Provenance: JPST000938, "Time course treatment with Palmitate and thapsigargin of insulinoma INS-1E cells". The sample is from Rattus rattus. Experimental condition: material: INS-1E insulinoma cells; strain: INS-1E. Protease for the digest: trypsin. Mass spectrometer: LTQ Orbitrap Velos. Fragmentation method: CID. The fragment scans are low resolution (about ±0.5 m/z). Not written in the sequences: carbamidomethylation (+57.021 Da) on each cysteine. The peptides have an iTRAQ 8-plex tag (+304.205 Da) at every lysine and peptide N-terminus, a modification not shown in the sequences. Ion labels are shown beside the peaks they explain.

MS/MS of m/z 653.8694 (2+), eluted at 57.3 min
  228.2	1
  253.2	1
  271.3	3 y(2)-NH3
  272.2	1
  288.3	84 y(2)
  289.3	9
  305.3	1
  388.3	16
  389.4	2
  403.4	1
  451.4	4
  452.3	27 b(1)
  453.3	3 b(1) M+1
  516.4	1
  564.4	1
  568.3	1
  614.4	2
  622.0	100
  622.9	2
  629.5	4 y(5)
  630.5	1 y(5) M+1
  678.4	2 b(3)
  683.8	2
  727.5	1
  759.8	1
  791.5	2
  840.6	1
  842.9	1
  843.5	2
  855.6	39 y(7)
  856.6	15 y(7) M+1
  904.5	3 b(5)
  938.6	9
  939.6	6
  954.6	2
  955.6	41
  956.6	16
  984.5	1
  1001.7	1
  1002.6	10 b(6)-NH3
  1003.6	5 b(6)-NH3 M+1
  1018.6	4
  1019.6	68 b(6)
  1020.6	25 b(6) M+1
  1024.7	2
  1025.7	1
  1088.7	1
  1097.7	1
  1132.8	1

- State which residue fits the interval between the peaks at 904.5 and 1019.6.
  The spacing comes out at 115.1. That corresponds to aspartate (D), residue mass 115.0.

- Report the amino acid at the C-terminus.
  R = arginine.

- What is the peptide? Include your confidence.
  M[+15.9949]PELIDIR, 0.99

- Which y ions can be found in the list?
  y2, y5 and y7.

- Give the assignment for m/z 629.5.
  The ion observed at m/z 629.5 is y(5). It represents the last 5 residues (LIDIR), charge 1+.

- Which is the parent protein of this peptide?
  Long-chain-fatty-acid--CoA ligase 1 (Acsl1, P18163, Rattus norvegicus), residues 12 to 19.